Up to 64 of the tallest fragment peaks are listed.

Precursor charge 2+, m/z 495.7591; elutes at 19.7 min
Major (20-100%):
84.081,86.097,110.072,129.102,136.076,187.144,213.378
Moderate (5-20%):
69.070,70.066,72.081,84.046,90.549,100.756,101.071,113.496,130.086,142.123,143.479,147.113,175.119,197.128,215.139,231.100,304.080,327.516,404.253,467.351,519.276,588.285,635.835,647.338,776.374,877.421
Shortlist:
  ITEGAN(+0.98)SGIK (85%)
  LTEGAN(+0.98)SGIK (15%)
Mass alone cannot separate the I and L versions.
Elemental formula: C41H71N11O17 | Calculated mass: 989.5029 Da | Precursor mass error: +0.7 ppm | Bond coverage: 6 of 9 | Stretches of unproven order: G4-A5, S7-I9
Fragment annotation for the first candidate:
84.046: imm. E-18
84.081: imm. K-17
86.097: imm. L/I
129.102: y1-18
130.086: y1-17
147.113: y1
187.144: a2
197.128: b2-18
215.139: b2
231.100: int TE
404.253: y4
519.276: y5
647.338: y7
776.374: y8
877.421: y9

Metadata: This one is from Maribacter sp. MAR_2009_72. Sample details: strain: MAR_2009_72 (DSM 29384); material: cells; medium: HaHa_100V with 0.3 g/L casamino acids; treatment: galactose; dose: 2 g/L; time: harvest at OD600 0.25. Cleaved with trypsin. Peptides were fragmented with HCD and the spectra were recorded on Q Exactive HF.